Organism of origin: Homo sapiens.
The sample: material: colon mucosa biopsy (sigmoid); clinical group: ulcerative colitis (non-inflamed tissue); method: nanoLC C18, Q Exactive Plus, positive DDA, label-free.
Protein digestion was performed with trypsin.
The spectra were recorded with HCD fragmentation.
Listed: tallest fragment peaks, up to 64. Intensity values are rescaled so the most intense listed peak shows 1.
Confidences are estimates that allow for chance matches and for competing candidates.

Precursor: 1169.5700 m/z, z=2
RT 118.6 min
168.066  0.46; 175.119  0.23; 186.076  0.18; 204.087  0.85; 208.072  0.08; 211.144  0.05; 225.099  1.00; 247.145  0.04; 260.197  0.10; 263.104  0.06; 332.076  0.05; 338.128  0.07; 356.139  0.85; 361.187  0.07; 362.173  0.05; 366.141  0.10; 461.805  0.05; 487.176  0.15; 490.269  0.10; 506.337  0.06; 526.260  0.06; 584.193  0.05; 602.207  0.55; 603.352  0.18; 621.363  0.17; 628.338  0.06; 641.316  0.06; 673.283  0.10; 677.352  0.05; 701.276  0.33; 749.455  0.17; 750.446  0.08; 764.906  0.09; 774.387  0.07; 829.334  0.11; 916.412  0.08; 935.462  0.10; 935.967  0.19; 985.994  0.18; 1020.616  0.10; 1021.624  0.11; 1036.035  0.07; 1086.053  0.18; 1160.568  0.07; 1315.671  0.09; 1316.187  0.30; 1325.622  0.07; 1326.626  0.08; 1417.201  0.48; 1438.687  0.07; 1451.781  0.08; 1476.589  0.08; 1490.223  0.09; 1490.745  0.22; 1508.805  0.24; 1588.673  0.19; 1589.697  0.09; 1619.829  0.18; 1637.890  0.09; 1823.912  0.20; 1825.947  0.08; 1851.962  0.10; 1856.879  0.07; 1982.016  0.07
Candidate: SHMMDVQGSTQDSAIKDFVLK at M+1 (confidence 0.90)
Modified residues: none | Chemical formula: C99H161N27O34S2 | Intensity explained: 49% | Cleavages seen: 12 of 20 | Protein: Protein disulfide-isomerase A4 (PDIA4, P13667) | Neutral mass: 2337.125 Da (M+1 peak) | Order not shown by the fragments: S1-H2, S9-D12, S13-I15, F18-V19, L20-K21
Matched peaks: y2 (260.197); y4 (506.337); y5 (621.363); y6 (749.455); y9 (1020.616); y13 (1451.781); y14 (1508.805); y18 (1982.016); b2 (225.099); b3 (356.139); b4 (487.176); b5 (602.207); b6 (701.276); b7 (829.334); b15 (1588.673); b17++ (916.412); y5-H2O (603.352); y15-NH3 (1619.829); b3-H2O (338.128); b5-H2O (584.193); a6 (673.283); prec-NH3++ (1160.568); internal-FV (247.145); internal-DF (263.104); internal-DFV (362.173); internal-KDFV (490.269); y9 isotope (1021.624)